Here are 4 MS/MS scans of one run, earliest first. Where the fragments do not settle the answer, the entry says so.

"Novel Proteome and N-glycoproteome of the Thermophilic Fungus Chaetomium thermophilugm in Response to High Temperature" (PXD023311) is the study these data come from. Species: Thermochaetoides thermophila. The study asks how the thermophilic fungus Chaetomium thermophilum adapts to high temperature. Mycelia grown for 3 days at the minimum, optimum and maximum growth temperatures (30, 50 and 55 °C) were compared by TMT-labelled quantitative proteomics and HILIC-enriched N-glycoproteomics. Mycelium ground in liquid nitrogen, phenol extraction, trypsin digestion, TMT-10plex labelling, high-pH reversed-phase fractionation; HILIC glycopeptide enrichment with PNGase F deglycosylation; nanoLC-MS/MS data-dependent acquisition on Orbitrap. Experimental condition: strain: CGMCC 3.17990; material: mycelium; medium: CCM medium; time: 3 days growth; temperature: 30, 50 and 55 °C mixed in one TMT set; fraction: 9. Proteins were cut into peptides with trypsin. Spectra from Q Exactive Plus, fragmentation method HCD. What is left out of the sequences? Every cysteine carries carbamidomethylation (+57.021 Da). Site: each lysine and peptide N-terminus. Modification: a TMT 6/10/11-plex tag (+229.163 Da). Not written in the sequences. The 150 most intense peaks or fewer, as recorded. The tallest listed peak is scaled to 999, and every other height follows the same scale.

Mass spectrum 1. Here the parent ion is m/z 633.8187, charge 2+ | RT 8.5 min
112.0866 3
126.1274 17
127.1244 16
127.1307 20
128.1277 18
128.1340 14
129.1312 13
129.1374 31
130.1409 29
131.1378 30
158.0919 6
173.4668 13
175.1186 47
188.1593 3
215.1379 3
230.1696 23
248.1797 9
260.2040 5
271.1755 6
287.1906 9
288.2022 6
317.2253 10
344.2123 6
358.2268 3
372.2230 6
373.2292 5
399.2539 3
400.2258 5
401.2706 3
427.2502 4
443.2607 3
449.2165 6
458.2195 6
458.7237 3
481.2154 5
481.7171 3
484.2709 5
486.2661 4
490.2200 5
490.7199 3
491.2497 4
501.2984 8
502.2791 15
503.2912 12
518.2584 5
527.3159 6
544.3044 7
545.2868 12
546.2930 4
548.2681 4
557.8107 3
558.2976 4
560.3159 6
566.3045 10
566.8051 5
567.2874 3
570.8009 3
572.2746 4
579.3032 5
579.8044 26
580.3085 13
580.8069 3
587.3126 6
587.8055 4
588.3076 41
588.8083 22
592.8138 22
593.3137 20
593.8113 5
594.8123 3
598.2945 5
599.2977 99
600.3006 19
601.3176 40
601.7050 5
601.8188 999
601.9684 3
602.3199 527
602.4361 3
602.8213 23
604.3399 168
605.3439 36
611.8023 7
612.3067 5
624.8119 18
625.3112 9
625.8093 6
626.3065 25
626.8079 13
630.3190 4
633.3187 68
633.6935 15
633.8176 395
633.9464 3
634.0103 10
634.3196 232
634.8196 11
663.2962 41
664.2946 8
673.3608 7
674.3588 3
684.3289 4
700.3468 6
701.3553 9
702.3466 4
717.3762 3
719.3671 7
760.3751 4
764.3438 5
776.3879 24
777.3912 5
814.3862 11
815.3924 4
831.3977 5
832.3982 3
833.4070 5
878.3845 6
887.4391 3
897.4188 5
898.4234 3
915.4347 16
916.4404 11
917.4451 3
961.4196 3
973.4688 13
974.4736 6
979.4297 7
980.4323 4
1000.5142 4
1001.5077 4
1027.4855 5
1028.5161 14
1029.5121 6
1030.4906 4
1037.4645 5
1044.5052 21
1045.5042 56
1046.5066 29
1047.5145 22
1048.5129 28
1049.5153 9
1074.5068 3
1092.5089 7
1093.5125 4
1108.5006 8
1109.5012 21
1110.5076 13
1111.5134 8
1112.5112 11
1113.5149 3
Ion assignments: 175.1186 -> y(1) +R | 288.2022 -> y(2) +L | 503.2912 -> y(4) +NT | 604.3399 -> y(5) +T | 719.3671 -> y(6) +N(deam) | 776.3879 -> y(7) +G | 287.1906 -> b(1) +G | 344.2123 -> b(2) +G | 491.2497 -> b(3) +M(ox) | 548.2681 -> b(4) +G | 663.2962 -> b(5) +N(deam) | 764.3438 -> b(6) +T | 878.3845 -> b(7) +N | 979.4297 -> b(8) +T | 1092.5089 -> b(9) +L | 158.0919 -> y(1)-NH3 | 271.1755 -> y(2)-NH3 | 372.2230 -> y(3)-NH3 | 486.2661 -> y(4)-NH3 | 587.3126 -> y(5)-NH3 | 701.3553 -> y(6)-H2O | 702.3466 -> y(6)-NH3 | 916.4404 -> y(9)-CH4SO | 427.2502 -> b(3)-CH4SO | 484.2709 -> b(4)-CH4SO | 599.2977 -> b(5)-CH4SO | 700.3468 -> b(6)-CH4SO | 814.3862 -> b(7)-CH4SO | 915.4347 -> b(8)-CH4SO | 961.4196 -> b(8)-H2O | 1028.5161 -> b(9)-CH4SO | 1074.5068 -> b(9)-H2O | 601.8188 -> prec-CH4SO++ | 624.8119 -> prec-H2O++ | 633.8176 -> prec++ | 112.0866 -> immonium R-NH3 | 230.1696 -> tag ion | 126.1274 -> reporter ion | 127.1244 -> reporter ion | 127.1307 -> reporter ion | 128.1277 -> reporter ion | 128.1340 -> reporter ion | 129.1312 -> reporter ion | 129.1374 -> reporter ion | 130.1409 -> reporter ion | 131.1378 -> reporter ion | 600.3006 -> b(5)-CH4SO isotope | 602.3199 -> prec-CH4SO++ isotope | 602.8213 -> prec-CH4SO++ 2nd isotope | 605.3439 -> y(5) isotope | 625.3112 -> prec-H2O++ isotope | 625.8093 -> prec-H2O++ 2nd isotope | 634.3196 -> prec++ isotope | 634.8196 -> prec++ 2nd isotope | 664.2946 -> b(5) isotope | 777.3912 -> y(7) isotope | 815.3924 -> b(7)-CH4SO isotope | 917.4451 -> y(9)-CH4SO isotope | 980.4323 -> b(8) isotope | 1029.5121 -> b(9)-CH4SO isotope | 1093.5125 -> b(9) isotope
Call: GGM(ox)GN(deam)TNTLR
Est. probability: 0.75

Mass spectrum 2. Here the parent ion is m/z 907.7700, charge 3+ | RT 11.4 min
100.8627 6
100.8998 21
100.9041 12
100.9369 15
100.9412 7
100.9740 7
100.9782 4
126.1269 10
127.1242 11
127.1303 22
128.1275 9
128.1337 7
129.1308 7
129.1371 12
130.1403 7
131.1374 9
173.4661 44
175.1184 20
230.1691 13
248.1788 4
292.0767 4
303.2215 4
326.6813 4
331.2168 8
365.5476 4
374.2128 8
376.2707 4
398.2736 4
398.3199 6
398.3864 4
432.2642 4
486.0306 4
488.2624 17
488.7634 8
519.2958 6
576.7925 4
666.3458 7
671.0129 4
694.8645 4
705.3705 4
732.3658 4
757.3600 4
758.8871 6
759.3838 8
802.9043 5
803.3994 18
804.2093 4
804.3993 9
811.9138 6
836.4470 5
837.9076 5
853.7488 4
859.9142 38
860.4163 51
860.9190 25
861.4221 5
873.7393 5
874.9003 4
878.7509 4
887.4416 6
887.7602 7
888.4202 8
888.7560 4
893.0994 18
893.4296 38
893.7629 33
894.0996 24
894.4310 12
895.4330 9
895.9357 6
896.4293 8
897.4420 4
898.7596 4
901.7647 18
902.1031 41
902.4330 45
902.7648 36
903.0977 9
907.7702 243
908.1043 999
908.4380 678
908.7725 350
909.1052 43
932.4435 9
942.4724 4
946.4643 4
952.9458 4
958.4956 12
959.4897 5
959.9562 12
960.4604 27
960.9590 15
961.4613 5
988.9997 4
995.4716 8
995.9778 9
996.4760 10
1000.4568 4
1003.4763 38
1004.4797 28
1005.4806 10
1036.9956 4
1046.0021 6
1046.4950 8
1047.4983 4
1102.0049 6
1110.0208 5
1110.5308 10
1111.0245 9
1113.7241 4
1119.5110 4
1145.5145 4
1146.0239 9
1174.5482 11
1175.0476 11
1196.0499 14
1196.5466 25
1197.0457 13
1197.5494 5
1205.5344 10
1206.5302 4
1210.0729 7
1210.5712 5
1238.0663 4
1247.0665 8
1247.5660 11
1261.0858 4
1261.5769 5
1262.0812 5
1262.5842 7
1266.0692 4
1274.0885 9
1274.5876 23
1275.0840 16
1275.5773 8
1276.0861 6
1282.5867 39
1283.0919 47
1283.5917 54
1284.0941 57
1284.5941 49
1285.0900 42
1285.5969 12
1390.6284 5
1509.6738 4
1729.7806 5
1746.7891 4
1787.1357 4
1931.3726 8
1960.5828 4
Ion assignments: 175.1184 -> y(1) +R | 374.2128 -> y(3) +AQ | 732.3658 -> y(6) +TQQ(deam) | 803.3994 -> y(7) +A | 932.4435 -> y(8) +E | 1003.4763 -> y(9) +A | 1205.5344 -> y(11) +SD | 1390.6284 -> y(13) +GQ | 1746.7891 -> y(17) | 1102.0049 -> y(20)++ +WNR | 1145.5145 -> y(21)++ +S | 1196.0499 -> y(22)++ +T | 331.2168 -> b(1) +T | 432.2642 -> b(2) +T | 519.2958 -> b(3) +S | 705.3705 -> b(4) +W | 488.2624 -> b(6)++ +NR | 666.3458 -> b(10)++ | 694.8645 -> b(11)++ +G | 758.8871 -> b(12)++ +Q | 859.9142 -> b(14)++ +SD | 959.9562 -> b(16)++ +AE | 995.4716 -> b(17)++ +A | 1046.0021 -> b(18)++ +T | 1110.0208 -> b(19)++ +Q | 1174.5482 -> b(20)++ +Q(deam) | 1210.0729 -> b(21)++ +A | 1274.0885 -> b(22)++ +Q | 1000.4568 -> y(19)-NH3++ | 958.4956 -> b(6)-NH3 | 1036.9956 -> b(18)-H2O++ | 303.2215 -> a(1) | 901.7647 -> prec-H2O+++ | 902.1031 -> prec-NH3+++ | 907.7702 -> prec+++ | 230.1691 -> tag ion | 126.1269 -> reporter ion | 127.1242 -> reporter ion | 127.1303 -> reporter ion | 128.1275 -> reporter ion | 128.1337 -> reporter ion | 129.1308 -> reporter ion | 129.1371 -> reporter ion | 130.1403 -> reporter ion | 131.1374 -> reporter ion | 488.7634 -> b(6)++ isotope | 759.3838 -> b(12)++ isotope | 804.3993 -> y(7) isotope | 860.4163 -> b(14)++ isotope | 860.9190 -> b(14)++ 2nd isotope | 861.4221 -> b(14)++ 3rd isotope | 902.4330 -> prec-NH3+++ isotope | 902.7648 -> prec-NH3+++ 2nd isotope | 903.0977 -> prec-NH3+++ 3rd isotope | 960.4604 -> b(16)++ isotope | 960.9590 -> b(16)++ 2nd isotope | 961.4613 -> b(16)++ 3rd isotope | 995.9778 -> b(17)++ isotope | 996.4760 -> b(17)++ 2nd isotope | 1004.4797 -> y(9) isotope | 1005.4806 -> y(9) 2nd isotope | 1046.4950 -> b(18)++ isotope | 1110.5308 -> b(19)++ isotope | 1111.0245 -> b(19)++ 2nd isotope | 1146.0239 -> y(21)++ isotope | 1175.0476 -> b(20)++ isotope | 1196.5466 -> y(22)++ isotope | 1197.0457 -> y(22)++ 2nd isotope | 1197.5494 -> y(22)++ 3rd isotope | 1206.5302 -> y(11) isotope | 1210.5712 -> b(21)++ isotope | 1274.5876 -> b(22)++ isotope | 1275.0840 -> b(22)++ 2nd isotope | 1275.5773 -> b(22)++ 3rd isotope
Call: TTSWNRPTGTGQSDAEATQQ(deam)AQR
Est. probability: 0.60
Lower-ranked matches: TTSWNRPTGTGQSDAEATQ(deam)QAQR (confidence 0.40)
These differ only in where the modification sits.
Protein match: E3 ubiquitin-protein ligase RSP5 (RSP5, G0S9J5)

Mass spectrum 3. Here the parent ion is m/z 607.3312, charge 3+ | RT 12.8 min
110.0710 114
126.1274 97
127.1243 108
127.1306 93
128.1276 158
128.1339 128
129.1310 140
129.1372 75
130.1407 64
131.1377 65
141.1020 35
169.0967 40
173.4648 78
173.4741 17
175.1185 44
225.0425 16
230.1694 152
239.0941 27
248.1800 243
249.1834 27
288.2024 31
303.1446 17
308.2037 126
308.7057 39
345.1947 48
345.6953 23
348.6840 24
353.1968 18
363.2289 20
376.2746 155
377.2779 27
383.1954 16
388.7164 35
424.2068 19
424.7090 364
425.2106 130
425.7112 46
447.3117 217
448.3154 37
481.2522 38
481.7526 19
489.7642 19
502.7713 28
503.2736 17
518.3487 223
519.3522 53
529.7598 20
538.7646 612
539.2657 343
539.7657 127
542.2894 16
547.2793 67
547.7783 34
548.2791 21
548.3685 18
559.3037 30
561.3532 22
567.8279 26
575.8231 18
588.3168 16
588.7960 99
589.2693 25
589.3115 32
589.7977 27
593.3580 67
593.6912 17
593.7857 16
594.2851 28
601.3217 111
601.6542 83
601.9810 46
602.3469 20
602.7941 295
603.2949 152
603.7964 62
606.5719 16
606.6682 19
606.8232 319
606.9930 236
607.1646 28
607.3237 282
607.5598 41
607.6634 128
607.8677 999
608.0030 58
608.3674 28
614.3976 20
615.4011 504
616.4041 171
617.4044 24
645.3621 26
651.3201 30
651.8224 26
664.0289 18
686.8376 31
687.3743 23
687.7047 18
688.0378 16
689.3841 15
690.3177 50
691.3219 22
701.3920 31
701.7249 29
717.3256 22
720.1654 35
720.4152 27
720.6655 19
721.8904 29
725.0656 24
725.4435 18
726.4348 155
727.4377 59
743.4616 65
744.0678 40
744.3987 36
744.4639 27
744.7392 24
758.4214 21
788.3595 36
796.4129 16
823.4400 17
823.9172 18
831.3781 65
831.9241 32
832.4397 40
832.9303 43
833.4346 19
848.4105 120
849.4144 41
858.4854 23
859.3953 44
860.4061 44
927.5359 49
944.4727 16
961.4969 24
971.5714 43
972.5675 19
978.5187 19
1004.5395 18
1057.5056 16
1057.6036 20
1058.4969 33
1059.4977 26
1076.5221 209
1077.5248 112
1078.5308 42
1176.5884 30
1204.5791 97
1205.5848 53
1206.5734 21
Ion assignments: 376.2746 -> y(1) +K | 447.3117 -> y(2) +A | 518.3487 -> y(3) +A | 615.4011 -> y(4) +P | 308.2037 -> y(4)++ | 743.4616 -> y(5) +Q | 858.4854 -> y(6) +D | 971.5714 -> y(7) +I | 602.3469 -> b(3) +RES | 848.4105 -> b(5) +MD | 424.7090 -> b(5)++ | 961.4969 -> b(6) +I | 481.2522 -> b(6)++ | 1076.5221 -> b(7) +D | 538.7646 -> b(7)++ | 1204.5791 -> b(8) +Q | 602.7941 -> b(8)++ | 651.3201 -> b(9)++ +P | 686.8376 -> b(10)++ +A | 726.4348 -> y(5)-NH3 | 831.3781 -> b(5)-NH3 | 944.4727 -> b(6)-NH3 | 529.7598 -> b(7)-H2O++ | 593.7857 -> b(8)-H2O++ | 594.2851 -> b(8)-NH3++ | 1176.5884 -> a(8) | 601.3217 -> prec-NH3+++ | 606.9930 -> prec+++ | 141.1020 -> PA-CO internal | 169.0967 -> PA internal | 230.1694 -> tag ion | 126.1274 -> reporter ion | 127.1243 -> reporter ion | 127.1306 -> reporter ion | 128.1276 -> reporter ion | 128.1339 -> reporter ion | 129.1310 -> reporter ion | 129.1372 -> reporter ion | 130.1407 -> reporter ion | 131.1377 -> reporter ion | 308.7057 -> y(4)++ isotope | 377.2779 -> y(1) isotope | 425.2106 -> b(5)++ isotope | 425.7112 -> b(5)++ 2nd isotope | 448.3154 -> y(2) isotope | 481.7526 -> b(6)++ isotope | 519.3522 -> y(3) isotope | 539.2657 -> b(7)++ isotope | 539.7657 -> b(7)++ 2nd isotope | 601.6542 -> prec-NH3+++ isotope | 603.2949 -> b(8)++ isotope | 603.7964 -> b(8)++ 2nd isotope | 607.3237 -> prec+++ isotope | 607.6634 -> prec+++ 2nd isotope | 608.0030 -> prec+++ 3rd isotope | 616.4041 -> y(4) isotope | 617.4044 -> y(4) 2nd isotope | 651.8224 -> b(9)++ isotope | 727.4377 -> y(5)-NH3 isotope | 744.4639 -> y(5) isotope | 849.4144 -> b(5) isotope | 972.5675 -> y(7) isotope | 1077.5248 -> b(7) isotope | 1078.5308 -> b(7) 2nd isotope | 1205.5848 -> b(8) isotope
Call: RESMDIDQPAAK at M+1
Est. probability: 0.99
Modified residues: only the fixed ones
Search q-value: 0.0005
Protein match: 26S proteasome regulatory subunit RPN2 (CTHT_0018170, G0S2R3)

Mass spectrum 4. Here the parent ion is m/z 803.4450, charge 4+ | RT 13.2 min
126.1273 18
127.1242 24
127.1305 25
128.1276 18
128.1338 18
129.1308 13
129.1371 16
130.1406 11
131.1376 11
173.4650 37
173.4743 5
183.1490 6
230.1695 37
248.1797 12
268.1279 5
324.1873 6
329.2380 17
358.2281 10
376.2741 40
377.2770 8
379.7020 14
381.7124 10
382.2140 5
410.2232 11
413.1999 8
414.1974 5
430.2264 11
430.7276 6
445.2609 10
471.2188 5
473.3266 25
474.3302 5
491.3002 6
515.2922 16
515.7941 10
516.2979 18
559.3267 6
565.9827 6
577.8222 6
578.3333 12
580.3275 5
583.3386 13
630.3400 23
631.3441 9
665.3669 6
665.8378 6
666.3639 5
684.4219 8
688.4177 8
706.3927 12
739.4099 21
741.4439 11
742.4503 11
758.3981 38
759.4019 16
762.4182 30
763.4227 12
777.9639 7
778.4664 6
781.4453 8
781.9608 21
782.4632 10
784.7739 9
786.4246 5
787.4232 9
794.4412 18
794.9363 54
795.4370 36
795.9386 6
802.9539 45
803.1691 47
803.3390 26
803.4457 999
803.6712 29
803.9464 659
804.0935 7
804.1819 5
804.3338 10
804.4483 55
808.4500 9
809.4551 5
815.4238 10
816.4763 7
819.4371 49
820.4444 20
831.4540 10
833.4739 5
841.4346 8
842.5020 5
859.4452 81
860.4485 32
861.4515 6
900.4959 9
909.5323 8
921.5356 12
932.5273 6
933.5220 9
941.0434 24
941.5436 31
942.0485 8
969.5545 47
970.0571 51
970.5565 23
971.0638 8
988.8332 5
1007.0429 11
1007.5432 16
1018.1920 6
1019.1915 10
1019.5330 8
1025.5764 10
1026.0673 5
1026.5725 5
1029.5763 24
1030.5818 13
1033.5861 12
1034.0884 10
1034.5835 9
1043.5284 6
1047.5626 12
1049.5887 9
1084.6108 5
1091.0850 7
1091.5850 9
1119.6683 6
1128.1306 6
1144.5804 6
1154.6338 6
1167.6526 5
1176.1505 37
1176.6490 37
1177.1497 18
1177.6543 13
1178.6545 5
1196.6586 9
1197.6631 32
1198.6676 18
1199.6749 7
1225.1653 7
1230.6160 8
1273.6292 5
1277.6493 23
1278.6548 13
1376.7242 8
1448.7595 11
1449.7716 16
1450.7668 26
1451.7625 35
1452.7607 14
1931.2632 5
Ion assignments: 376.2741 -> y(1) +K | 491.3002 -> y(2) +D | 578.3333 -> y(3) +S | 665.3669 -> y(4) +S | 762.4182 -> y(5) +P | 381.7124 -> y(5)++ | 819.4371 -> y(6) +G | 410.2232 -> y(6)++ | 932.5273 -> y(7) +I | 1029.5763 -> y(8) +P | 515.2922 -> y(8)++ | 1197.6631 -> y(10) +PA | 777.9639 -> y(11)++ +K | 941.0434 -> y(14)++ +PTQ | 969.5545 -> y(15)++ +G | 1033.5861 -> y(16)++ +Q | 1176.1505 -> y(19)++ +PST | 358.2281 -> b(1) +Q | 445.2609 -> b(2) +S | 516.2979 -> b(3) +A | 630.3400 -> b(4) +N | 758.3981 -> b(5) +Q | 859.4452 -> b(6) +T | 1043.5284 -> b(8) +PS | 1144.5804 -> b(9) +T | 1007.0429 -> b(15)++ | 1091.0850 -> b(17)++ +PA | 833.4739 -> y(12)-NH3++ | 841.4346 -> b(6)-H2O | 831.4540 -> a(6) | 414.1974 -> QTPS internal | 471.2188 -> PSTQG internal | 684.4219 -> PTQK internal | 230.1695 -> tag ion | 126.1273 -> reporter ion | 127.1242 -> reporter ion | 127.1305 -> reporter ion | 128.1276 -> reporter ion | 128.1338 -> reporter ion | 129.1308 -> reporter ion | 129.1371 -> reporter ion | 130.1406 -> reporter ion | 131.1376 -> reporter ion | 377.2770 -> y(1) isotope | 382.2140 -> y(5)++ isotope | 515.7941 -> y(8)++ isotope | 631.3441 -> b(4) isotope | 759.4019 -> b(5) isotope | 763.4227 -> y(5) isotope | 778.4664 -> y(11)++ isotope | 820.4444 -> y(6) isotope | 860.4485 -> b(6) isotope | 861.4515 -> b(6) 2nd isotope | 941.5436 -> y(14)++ isotope | 942.0485 -> y(14)++ 2nd isotope | 970.0571 -> y(15)++ isotope | 970.5565 -> y(15)++ 2nd isotope | 971.0638 -> y(15)++ 3rd isotope | 1007.5432 -> b(15)++ isotope | 1030.5818 -> y(8) isotope | 1034.0884 -> y(16)++ isotope | 1034.5835 -> y(16)++ 2nd isotope | 1091.5850 -> b(17)++ isotope | 1176.6490 -> y(19)++ isotope | 1177.1497 -> y(19)++ 2nd isotope | 1177.6543 -> y(19)++ 3rd isotope | 1198.6676 -> y(10) isotope | 1199.6749 -> y(10) 2nd isotope
Call: QSANQTPSTQGPTQKPAPIGPSSDK at M+1
Est. probability: 0.90
Modified residues: only the fixed ones
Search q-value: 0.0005
Protein match: Uncharacterized protein (CTHT_0001800, G0RZ59)